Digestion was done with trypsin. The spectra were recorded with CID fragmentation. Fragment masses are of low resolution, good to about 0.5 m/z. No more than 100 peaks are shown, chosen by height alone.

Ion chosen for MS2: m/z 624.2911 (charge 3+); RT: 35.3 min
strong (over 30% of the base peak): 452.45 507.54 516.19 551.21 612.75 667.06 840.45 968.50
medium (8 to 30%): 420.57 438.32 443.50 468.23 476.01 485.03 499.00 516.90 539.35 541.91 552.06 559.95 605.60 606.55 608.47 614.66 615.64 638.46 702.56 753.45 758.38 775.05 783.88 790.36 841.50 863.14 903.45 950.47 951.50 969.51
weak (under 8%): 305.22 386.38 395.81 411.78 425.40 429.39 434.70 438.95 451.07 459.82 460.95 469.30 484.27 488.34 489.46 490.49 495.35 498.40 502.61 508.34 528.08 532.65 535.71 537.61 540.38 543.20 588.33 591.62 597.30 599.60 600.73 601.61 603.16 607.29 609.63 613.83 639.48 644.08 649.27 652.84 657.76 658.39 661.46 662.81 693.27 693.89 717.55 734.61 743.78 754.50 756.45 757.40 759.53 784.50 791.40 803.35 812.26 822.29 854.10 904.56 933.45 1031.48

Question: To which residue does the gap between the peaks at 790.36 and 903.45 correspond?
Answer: The interval measures 113.09 and matches leucine or isoleucine (L/I), residue mass 113.08.

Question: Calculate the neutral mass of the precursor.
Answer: 1869.851 Da, from (m/z − 1.00728) × 3.

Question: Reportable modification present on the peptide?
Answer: Yes, this peptide carries oxidation on M5.

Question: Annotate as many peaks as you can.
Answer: 305.22 = y3, 468.23 = y4, 539.35 = y5, 638.46 = y6, 753.45 = y7, 840.45 = y8, 968.50 = y9, 485.03 = y9++, 790.36 = b6, 903.45 = b7, 452.45 = b7++, 1031.48 = b8, 516.19 = b8++, 559.95 = b9++, 667.06 = b11++, 702.56 = b12++, 783.88 = b13++, 863.14 = b15++, 950.47 = y9-H2O, 507.54 = b8-H2O++, 608.47 = b10-H2O++, 775.05 = b13-H2O++, 469.30 = y4 M+1, 540.38 = y5 M+1, 639.48 = y6 M+1, 754.50 = y7 M+1, 791.40 = b6 M+1, 841.50 = y8 M+1, 904.56 = b7 M+1, 951.50 = y9-H2O M+1, 969.51 = y9 M+1

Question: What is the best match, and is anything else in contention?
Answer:
#1 TFHQM(+15.99)ELQSDVAYGTK (prob. 0.99)

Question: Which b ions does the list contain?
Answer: b6, b7, b8, b9, b11, b12, b13 and b15.